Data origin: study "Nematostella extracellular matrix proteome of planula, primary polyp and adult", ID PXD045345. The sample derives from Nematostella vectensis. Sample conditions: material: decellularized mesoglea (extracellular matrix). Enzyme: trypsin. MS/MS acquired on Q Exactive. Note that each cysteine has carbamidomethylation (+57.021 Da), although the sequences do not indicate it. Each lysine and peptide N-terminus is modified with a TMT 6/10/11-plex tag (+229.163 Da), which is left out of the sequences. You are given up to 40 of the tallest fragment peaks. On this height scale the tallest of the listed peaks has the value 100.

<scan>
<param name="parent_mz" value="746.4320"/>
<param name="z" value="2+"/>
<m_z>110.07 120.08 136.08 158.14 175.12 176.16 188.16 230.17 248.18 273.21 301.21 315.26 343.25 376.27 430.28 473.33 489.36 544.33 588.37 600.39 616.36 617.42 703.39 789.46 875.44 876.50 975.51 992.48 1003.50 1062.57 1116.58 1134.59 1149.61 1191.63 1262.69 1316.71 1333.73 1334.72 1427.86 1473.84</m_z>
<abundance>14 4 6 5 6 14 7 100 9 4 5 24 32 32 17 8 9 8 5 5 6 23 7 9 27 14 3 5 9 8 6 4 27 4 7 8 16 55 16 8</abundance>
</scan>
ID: ISWSGDQLK
Match confidence: confident
Mods: only the fixed ones
Theoretical neutral mass: 1490.8499 Da
Bond coverage: 7 of 8
Taxon: Nematostella vectensis
Order not shown by the fragments: G5-D6
Fragment assignments:
mz,ion
230.17,whole tag
376.27,y(1)
343.25,b(1)
1149.61,y(8)
875.44,b(6)
315.26,a(1)
617.42,y(3)
430.28,b(2)
876.50,y(6)
1003.50,b(7)
489.36,y(2)
789.46,y(5)
1062.57,y(7)
703.39,b(4)
616.36,b(3)
1116.58,b(8)
588.37,a(3)
600.39,y(3)-17
975.51,a(7)